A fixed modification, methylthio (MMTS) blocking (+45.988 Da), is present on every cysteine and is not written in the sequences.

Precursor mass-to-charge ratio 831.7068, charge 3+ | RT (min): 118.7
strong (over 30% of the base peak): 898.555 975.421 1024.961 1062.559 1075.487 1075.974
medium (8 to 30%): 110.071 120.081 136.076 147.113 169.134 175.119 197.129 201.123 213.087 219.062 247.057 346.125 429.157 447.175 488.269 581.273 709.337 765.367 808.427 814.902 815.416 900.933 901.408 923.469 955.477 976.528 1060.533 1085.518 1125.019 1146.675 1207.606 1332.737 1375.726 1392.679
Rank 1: CM[+15.9949]TLSGCQSVAEISPDLIQFSR (tentative)
Precursor neutral mass: 2492.099 Da
Matched peaks: 175.119 [y1], 488.269 [y8++], 1062.559 [y9], 1375.726 [y12], 120.081 [immonium F]
Likely co-fragmented peptide: CPVTVCGDVHGQFHDLMELFR [z=3] - 247.057 [b2], 346.125 [b3], 447.175 [b4], 923.469 [y7], 1392.679 [y11]

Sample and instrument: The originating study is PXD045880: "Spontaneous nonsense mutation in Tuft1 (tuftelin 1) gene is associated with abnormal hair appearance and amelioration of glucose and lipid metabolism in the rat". The sample was obtained from Rattus norvegicus. Experimental condition: strain: BXH6 recombinant inbred; material: liver; genotype: wild type. The digesting enzyme was trypsin. Fragmentation: HCD; instrument: Orbitrap Exploris 480.